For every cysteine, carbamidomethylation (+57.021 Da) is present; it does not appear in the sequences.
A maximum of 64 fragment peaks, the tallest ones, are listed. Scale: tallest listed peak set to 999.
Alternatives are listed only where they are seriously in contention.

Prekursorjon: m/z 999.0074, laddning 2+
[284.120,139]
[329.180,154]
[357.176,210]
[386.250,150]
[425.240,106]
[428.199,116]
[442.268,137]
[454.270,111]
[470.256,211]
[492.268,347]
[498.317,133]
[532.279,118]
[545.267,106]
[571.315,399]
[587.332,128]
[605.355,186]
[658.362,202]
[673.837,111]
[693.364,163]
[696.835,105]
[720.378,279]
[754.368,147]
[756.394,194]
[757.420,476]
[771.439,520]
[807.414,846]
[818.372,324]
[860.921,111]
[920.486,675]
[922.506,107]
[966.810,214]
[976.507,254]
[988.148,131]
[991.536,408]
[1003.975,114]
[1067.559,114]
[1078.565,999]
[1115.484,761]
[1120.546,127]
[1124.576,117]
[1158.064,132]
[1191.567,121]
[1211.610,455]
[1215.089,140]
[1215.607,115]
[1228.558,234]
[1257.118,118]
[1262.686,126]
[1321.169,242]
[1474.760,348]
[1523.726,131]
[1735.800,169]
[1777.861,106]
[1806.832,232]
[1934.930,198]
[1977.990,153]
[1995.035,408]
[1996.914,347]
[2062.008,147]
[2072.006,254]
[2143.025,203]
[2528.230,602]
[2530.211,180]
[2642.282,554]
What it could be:
* NLLVCSVSGFYPGSIEVR: 0.85
* anything else: 0.15
Formula: C89H141N23O27S | Bond coverage: 5 of 17 | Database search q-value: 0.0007 | Precursor neutral mass: 1996.000 Da
Fragment annotation: 920.49 is y8; 757.42 is y7; 1211.61 is y11; 1124.58 is y10; 1067.56 is y9

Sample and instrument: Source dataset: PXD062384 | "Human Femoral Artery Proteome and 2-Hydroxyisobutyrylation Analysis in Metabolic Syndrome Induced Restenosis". Source species: Homo sapiens. Digest: trypsin. The mass spectrometer was timsTOF Pro. Note that fragments of known charge are reported as if singly charged.